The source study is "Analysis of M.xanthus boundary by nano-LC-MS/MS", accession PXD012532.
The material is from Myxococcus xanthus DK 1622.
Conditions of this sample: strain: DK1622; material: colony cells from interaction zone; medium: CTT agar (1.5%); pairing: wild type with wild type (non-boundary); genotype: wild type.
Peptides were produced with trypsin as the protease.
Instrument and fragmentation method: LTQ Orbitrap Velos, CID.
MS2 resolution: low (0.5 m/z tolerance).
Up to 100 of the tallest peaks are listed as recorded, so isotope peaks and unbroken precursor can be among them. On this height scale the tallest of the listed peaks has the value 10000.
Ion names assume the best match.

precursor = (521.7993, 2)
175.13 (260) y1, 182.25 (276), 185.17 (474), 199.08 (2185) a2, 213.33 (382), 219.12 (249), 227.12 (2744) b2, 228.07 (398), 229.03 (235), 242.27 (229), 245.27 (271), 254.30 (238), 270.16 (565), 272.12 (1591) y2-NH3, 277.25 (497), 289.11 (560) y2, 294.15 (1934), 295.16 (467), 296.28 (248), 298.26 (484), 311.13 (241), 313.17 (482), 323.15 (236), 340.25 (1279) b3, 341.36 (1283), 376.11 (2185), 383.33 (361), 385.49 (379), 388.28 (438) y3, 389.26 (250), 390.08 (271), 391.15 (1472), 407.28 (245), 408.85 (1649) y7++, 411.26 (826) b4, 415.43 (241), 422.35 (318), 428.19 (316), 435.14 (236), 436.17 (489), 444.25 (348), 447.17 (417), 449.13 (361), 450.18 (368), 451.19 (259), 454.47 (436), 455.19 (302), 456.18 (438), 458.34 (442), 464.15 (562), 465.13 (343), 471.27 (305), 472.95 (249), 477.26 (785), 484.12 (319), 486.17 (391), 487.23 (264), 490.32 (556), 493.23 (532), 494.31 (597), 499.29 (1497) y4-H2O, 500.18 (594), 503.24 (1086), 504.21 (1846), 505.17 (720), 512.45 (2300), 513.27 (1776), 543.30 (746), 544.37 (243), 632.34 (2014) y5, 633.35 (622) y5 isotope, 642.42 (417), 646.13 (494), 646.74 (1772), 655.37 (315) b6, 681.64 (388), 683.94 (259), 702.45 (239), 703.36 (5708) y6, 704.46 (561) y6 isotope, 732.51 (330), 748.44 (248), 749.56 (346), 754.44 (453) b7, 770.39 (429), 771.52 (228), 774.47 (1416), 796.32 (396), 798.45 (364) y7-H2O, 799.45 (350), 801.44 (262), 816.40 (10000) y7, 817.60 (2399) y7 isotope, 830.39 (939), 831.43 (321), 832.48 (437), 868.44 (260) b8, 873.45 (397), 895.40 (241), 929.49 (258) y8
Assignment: IILADEVNR
Confidence in the match: firm
Modified residues: none | Elemental formula: C45H79N13O15 | Calculated monoisotopic mass: 1041.5819 Da | Cleavages seen: 7 of 8 | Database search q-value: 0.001 | Protein: ATPase, AAA family (MXAN_6610, Q1CXZ5) | Protein positions: 127-135 | Taxon: Myxococcus xanthus | Measured neutral mass: 1041.584 Da | Order not shown by the fragments: D5-E6